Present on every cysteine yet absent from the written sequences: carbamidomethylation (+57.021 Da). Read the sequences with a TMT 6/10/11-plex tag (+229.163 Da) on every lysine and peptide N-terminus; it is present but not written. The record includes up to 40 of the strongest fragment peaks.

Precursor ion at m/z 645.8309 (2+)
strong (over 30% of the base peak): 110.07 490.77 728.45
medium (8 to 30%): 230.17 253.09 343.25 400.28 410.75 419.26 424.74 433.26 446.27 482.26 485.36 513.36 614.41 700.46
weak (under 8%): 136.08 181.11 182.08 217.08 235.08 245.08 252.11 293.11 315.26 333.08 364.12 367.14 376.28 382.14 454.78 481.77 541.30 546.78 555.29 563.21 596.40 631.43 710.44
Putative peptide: IGITNHDEY (confident, 99%)
Modifications: only the fixed ones | Molecular formula: C54[13C]4H88N13[15N]O19 | Monoisotopic mass: 1289.6455 Da | Precursor error: +1.4 ppm | Intensity explained: 87% | Backbone bonds with an ion: 8 of 8 | Species: Rattus norvegicus
Interpreted peaks: 110.07 is imm(H); 136.08 is imm(Y); 182.08 is y(1)+; 217.08 is int. DE-CO; 230.17 is intact tag; 245.08 is int. DE; 252.11 is int. NH; 253.09 is int. HD; 293.11 is y(2)-H2O+; 315.26 is a(1)+; 343.25 is b(1)+; 364.12 is int. HDE-H2O; 367.14 is int. NHD; 382.14 is int. HDE; 400.28 is b(2)+; 424.74 is b(6)-NH3++; 433.26 is b(6)++; 481.77 is b(7)-H2O++; 482.26 is b(7)-NH3++; 485.36 is a(3)+; 490.77 is b(7)++; 513.36 is b(3)+; 546.78 is b(8)-NH3++; 555.29 is b(8)++; 563.21 is y(4)+; 596.40 is b(4)-H2O+; 614.41 is b(4)+; 700.46 is a(5)+; 710.44 is b(5)-H2O+; 728.45 is b(5)+

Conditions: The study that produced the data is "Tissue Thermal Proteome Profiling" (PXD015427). Species of origin: Rattus norvegicus. The proteins were cleaved with trypsin. Fragment spectra were generated by HCD and measured on Q Exactive.